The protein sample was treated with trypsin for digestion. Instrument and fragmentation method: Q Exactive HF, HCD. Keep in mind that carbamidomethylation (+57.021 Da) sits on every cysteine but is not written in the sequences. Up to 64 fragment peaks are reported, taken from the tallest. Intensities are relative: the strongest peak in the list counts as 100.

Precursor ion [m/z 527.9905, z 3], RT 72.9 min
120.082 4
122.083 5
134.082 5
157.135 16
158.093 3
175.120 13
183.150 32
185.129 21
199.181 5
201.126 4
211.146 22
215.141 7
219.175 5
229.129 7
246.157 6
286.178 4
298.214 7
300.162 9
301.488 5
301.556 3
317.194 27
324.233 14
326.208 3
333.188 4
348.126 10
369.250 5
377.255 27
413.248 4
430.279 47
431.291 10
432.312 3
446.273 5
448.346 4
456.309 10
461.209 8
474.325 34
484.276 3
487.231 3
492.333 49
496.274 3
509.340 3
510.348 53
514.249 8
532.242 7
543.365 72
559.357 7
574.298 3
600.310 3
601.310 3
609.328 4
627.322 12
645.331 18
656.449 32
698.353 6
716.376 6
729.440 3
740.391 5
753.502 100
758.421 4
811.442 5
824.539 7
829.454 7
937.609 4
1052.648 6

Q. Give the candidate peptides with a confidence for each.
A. LALTMDLAPLLLAAR (confidence 99%)

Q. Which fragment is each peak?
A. 157.135: a2, 158.093: y1-NH3, 175.120: y1, 183.150: PL-CO internal, 185.129: b2, 211.146: PL internal, 215.141: LT internal, 229.129: y2-NH3, 246.157: y2, 286.178: ALT internal, 298.214: b3, 317.194: y3, 324.233: PLL internal, 348.126: TMD internal, 369.250: LLAA internal, 377.255: y7^2, 413.248: y4-NH3, 430.279: y4, 461.209: LTMD internal, 543.365: y5, 627.322: b6-H2O, 645.331: b6, 656.449: y6, 753.502: y7, 758.421: b7, 811.442: b8-H2O, 824.539: y8, 829.454: b8, 1052.648: y10

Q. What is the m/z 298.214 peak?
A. The identity of the m/z 298.214 peak is b3: the first 3 residues (LAL), charge 1+.

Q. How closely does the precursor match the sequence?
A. Calculated m/z 527.9847 implies an error of +10.9 ppm.

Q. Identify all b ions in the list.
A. b2, b3, b6, b7 and b8.